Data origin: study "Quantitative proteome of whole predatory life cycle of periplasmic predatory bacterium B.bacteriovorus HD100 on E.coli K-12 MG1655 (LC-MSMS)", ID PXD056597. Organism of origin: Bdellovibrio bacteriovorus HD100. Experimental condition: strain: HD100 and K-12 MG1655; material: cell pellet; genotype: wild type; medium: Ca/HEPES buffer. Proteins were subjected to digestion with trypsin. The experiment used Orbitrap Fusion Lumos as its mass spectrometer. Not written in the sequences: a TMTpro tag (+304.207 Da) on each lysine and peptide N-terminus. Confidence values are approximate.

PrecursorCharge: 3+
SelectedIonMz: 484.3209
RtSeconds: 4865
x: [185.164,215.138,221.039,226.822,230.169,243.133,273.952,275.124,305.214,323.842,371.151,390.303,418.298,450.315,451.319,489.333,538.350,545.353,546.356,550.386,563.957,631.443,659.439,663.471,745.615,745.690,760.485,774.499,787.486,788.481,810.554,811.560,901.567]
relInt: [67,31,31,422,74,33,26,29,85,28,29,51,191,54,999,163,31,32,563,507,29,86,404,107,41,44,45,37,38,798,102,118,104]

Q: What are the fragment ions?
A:
451.32	y1
788.48	b5
546.36	b3
550.39	y2
659.44	b4
418.30	b1
489.33	b2
663.47	y3
901.57	b6
631.44	a4
305.21	cleaved tag
390.30	a1
760.49	a5
774.50	y4-H2O
243.13	int. LE
215.14	int. LE-CO

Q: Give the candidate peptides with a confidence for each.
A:
#1 LAGLELVK (near certain)

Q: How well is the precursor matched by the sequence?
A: The mass error is -0.5 ppm, as the calculated m/z is 484.3211.

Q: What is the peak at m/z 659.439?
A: The ion observed at m/z 659.439 is b4. It represents the first 4 residues (LAGL), charge 1+.

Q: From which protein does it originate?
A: Putative methyltransferase (Bd1701, Q6MMD4), residues 180 to 187.